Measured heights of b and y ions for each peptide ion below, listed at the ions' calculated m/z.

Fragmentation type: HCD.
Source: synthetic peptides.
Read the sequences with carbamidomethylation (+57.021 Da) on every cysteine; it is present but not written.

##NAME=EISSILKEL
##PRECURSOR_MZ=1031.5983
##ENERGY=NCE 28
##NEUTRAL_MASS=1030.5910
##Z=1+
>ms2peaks
243.134|18% (b2)
389.239|48% (y3)
417.198|26% (b4)
502.324|44% (y4)
530.282|57% (b5)
643.366|29% (b6)
702.440|11% (y6)
771.461|16% (b7)
789.472|12% (y7)
900.504|100% (b8)

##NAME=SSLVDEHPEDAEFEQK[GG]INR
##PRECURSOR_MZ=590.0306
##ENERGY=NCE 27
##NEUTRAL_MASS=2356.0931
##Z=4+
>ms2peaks
175.071|38% (b2)
175.119|13% (y1)
288.155|10% (b3)
289.162|31% (y2)
322.696|6% (y4^2+)
386.725|8% (y5^2+)
387.224|7% (b4)
402.246|42% (y3)
451.246|7% (y6^2+)
524.780|20% (y7^2+)
530.590|6% (y12^3+)
576.276|4% (y13^3+)
589.302|5% (y8^2+)
619.290|10% (y14^3+)
624.820|4% (y9^2+)
644.384|37% (y4)
652.625|13% (b16^3+)
655.281|3% (b12^2+)
657.633|45% (y15^3+)
682.334|3% (y10^2+)
690.656|100% (y16^3+)
728.350|55% (y17^3+)
757.361|15% (y18^3+)
772.442|40% (y5)
795.381|40% (y12^2+)
863.911|5% (y13^2+)
901.485|24% (y6)
928.432|4% (y14^2+)
978.435|3% (b16^2+)
985.946|15% (y15^2+)
1035.480|6% (y16^2+)
1048.553|13% (y7)

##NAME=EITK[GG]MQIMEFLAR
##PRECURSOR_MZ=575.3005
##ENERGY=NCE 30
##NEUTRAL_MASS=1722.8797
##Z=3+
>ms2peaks
175.119|12% (y1)
246.156|12% (y2)
359.240|16% (y3)
506.309|45% (y4)
635.351|99% (y5)
717.360|8% (b5)
741.384|17% (y11^2+)
766.392|100% (y6)
845.419|15% (b6)
879.476|34% (y7)
958.503|13% (b7)
1007.534|13% (y8)
1138.575|14% (y9)

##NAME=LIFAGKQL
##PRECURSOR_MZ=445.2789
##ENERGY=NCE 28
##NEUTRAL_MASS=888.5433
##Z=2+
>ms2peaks
132.102|4% (y1)
227.175|46% (b2)
260.160|9% (y2)
332.195|13% (y6^2+)
374.244|6% (b3)
388.255|6% (y3)
388.737|2% (y7^2+)
445.277|32% (y4)
516.314|26% (y5)
630.397|1% (b6)
663.382|100% (y6)
758.456|3% (b7)
776.466|6% (y7)

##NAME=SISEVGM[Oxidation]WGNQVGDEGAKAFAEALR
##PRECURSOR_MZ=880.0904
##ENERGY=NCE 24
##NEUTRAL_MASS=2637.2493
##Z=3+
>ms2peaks
175.119|3% (y1)
201.123|19% (b2)
288.155|8% (b3)
359.240|3% (y3)
417.198|24% (b4)
488.283|11% (y4)
516.266|11% (b5)
517.293|6% (y10^2+)
559.320|5% (y5)
573.288|2% (b6)
581.814|8% (y11^2+)
639.328|3% (y12^2+)
667.839|24% (y13^2+)
706.388|5% (y6)
717.373|10% (y14^2+)
720.323|5% (b7)
777.425|6% (y7)
781.402|8% (y15^2+)
838.424|11% (y16^2+)
866.934|63% (y17^2+)
905.520|2% (y8)
906.403|5% (b8)
959.974|51% (y18^2+)
1033.492|16% (y19^2+)
1062.002|100% (y20^2+)
1111.537|29% (y21^2+)
1162.621|3% (y11)
1176.058|5% (y22^2+)
1219.574|24% (y23^2+)
1304.594|2% (b12)
1334.670|5% (y13)